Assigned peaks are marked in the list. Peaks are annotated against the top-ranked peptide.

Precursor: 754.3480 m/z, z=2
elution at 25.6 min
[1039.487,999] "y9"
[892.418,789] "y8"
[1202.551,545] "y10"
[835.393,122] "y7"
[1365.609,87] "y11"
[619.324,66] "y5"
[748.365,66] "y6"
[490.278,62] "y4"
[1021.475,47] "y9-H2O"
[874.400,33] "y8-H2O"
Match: AAYYFGSEEAMIR
Probability correct: 0.99
Calculated monoisotopic mass: 1506.6813 Da; Precursor mass error: +0.1 ppm; Matched intensity: 100%; Cleavages seen: 8 of 12; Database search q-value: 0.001; Neutral mass: 1506.681 Da; Peptide ends: one end was not made by the enzyme; Stretches of unproven order: A10-R13

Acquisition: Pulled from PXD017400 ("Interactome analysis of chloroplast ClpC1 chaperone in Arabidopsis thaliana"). Sample source (organism): Arabidopsis thaliana. The sample: material: rosette leaf, StrepTactin affinity eluate. Protease used: trypsin. Mass spectrometer used: Q Exactive.